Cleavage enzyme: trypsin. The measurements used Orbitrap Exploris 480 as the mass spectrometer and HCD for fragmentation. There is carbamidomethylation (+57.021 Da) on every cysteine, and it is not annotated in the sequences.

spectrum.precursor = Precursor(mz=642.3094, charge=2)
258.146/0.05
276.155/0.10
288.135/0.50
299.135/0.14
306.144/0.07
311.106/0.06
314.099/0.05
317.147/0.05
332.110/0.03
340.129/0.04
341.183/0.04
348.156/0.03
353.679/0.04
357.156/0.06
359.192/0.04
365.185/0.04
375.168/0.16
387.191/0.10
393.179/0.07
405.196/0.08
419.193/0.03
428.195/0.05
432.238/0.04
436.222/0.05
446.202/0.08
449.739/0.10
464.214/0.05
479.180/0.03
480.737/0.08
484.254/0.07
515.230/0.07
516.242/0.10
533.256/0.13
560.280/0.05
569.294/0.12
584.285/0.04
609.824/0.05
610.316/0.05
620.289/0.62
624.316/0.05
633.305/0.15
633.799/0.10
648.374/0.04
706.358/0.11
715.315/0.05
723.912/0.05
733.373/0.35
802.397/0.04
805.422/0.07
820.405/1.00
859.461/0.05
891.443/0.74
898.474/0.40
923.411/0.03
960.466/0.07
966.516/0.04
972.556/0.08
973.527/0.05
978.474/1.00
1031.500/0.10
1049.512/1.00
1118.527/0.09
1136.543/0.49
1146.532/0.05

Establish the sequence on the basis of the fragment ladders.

The 2+ precursor at m/z 642.3094 corresponds to a neutral mass of 1282.604 Da.

y ladder from the C-terminus, baseline water + proton = 19.018:
y2 276.155: +257.137 = a gap, perhaps E + K, or R + T
y3 405.196: +129.041 = E
y4 533.256: +128.060 = Q
y5 620.289: +87.033 = S
y6 733.373: +113.084 = L/I
y7 820.405: +87.032 = S
y8 891.443: +71.038 = A
y9 978.474: +87.031 = S
y10 1049.512: +71.038 = A
y11 1136.543: +87.031 = S
Delta (MH+ - last y): 147.07 = F

From the N-terminus, the b series, with one proton (1.007) as its origin:
b ion 306.144: +305.137 = an open gap
b ion 393.179: +87.035 = S
b ion 464.214: +71.035 = A

So far the sequence reads FSASASLSQE[gap 257.137], with masses in place of the unread parts. Any L could be I.

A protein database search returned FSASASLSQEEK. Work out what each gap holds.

257.137 = EK (calculated 257.138)
The whole peptide comes to 1282.604 Da, against 1282.604 measured.

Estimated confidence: 0.99
Ion assignments: {"258.146": "y2-18", "276.155": "y2", "288.135": "b3-18", "306.144": "b3", "317.147": "int(SASA)", "359.192": "int(SASL)", "365.185": "a4", "375.168": "b4-18", "387.191": "y3-18", "393.179": "b4", "405.196": "y3", "436.222": "a5", "446.202": "b5-18", "464.214": "b5", "480.737": "y9-18^2", "533.256": "y4", "620.289": "y5", "633.305": "parent-18^2", "633.799": "parent-17^2", "733.373": "y6", "802.397": "y7-18", "820.405": "y7", "891.443": "y8", "960.466": "y9-18", "978.474": "y9", "1031.500": "y10-18", "1049.512": "y10", "1118.527": "y11-18", "1136.543": "y11"}